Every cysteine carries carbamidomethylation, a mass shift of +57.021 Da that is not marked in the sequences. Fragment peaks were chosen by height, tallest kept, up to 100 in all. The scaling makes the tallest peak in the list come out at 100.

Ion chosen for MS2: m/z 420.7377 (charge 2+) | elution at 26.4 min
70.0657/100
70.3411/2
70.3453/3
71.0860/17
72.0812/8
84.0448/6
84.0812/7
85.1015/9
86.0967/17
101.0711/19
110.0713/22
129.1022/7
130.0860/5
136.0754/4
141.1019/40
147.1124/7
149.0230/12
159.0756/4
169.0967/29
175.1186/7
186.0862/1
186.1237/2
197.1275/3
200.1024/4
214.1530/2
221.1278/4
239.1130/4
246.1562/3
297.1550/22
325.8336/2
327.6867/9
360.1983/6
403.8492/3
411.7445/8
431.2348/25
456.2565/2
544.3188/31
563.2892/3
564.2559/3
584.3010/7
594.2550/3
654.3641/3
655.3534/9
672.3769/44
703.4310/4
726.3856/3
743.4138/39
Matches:
1. PAQLANAR	0.99
PTMs: none
Chemical formula: C35H61N13O11
Precursor error: -0.6 ppm
Backbone bonds with an ion: 7 of 7
Source protein: LIM domain and actin-binding protein 1 (LIMA1, Q9UHB6)
Organism: Homo sapiens
Precursor neutral mass: 839.461 Da
Peaks accounted for: 175.1186 y1; 246.1562 y2; 360.1983 y3; 431.2348 y4; 544.3188 y5; 672.3769 y6; 743.4138 y7; 169.0967 b2; 297.1550 b3; 655.3534 y6-NH3; 726.3856 y7-NH3; 141.1019 a2; 186.0862 internal-AN; 200.1024 internal-AQ; 70.0657 imm. P; 84.0448 imm. Q-NH3; 86.0967 imm. L/I; 101.0711 imm. Q

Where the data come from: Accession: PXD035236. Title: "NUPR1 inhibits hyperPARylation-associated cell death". The sample is from Homo sapiens. The sample: strain: MiaPaCa-2; material: cell lysate immunoprecipitate; treatment: control (complete DMEM); time: 24 h; extract: anti-GFP immunoprecipitation (GFP-Trap). The proteins underwent trypsin digestion. MS instrument: Q Exactive Plus | fragmentation: HCD.